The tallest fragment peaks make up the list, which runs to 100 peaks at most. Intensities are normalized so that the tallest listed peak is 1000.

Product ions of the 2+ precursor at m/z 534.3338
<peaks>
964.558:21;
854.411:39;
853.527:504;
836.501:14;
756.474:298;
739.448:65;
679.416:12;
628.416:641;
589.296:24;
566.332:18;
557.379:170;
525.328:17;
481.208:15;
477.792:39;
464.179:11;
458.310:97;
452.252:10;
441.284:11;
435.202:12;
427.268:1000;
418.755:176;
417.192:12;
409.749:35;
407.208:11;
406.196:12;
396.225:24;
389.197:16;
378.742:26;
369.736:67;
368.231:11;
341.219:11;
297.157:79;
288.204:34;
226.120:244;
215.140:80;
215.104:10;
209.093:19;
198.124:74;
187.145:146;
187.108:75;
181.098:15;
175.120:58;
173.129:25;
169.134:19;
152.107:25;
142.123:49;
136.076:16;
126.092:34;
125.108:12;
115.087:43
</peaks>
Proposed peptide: LTPQAVK[Acetyl]IR, probability 99%
Mods: acetylation on K7; Elemental formula: C48H86N14O13; Error: +3.0 ppm; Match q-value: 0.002; Protein's organism: Saccharomyces cerevisiae; Order not fixed by the main ion series: none
Assigned peaks: y7^2 (427.268) | y5 (628.416) | y7 (853.527) | y6 (756.474) | int(PQ) (226.120) | y7-NH3^2 (418.755) | y4 (557.379) | a2 (187.145) | y3 (458.310) | b2 (215.140) | int(PQA) (297.157) | int(PQ-CO) (198.124) | y6-NH3 (739.448) | y1 (175.120) | y8^2 (477.792) | immonium K(ac)-NH3 (126.092) | y2 (288.204) | y6^2 (378.742) | int(PQAV) (396.225) | int(PQAVK[Acetyl]) (566.332) | prec-H2O^2 (525.328) | y7-NH3 (836.501) | int(PQAVK[Acetyl]I) (679.416) | int(AVK[Acetyl]) (341.219) | y3-NH3 (441.284)

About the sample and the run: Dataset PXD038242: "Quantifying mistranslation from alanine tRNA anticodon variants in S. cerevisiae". organism=Saccharomyces cerevisiae. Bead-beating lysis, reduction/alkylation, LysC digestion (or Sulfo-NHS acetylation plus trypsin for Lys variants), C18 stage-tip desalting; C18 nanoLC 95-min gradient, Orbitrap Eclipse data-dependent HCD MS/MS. Sample conditions: material: cells; medium: medium lacking leucine and uracil. Digestion: trypsin. Data were collected with HCD fragmentation on Orbitrap Eclipse.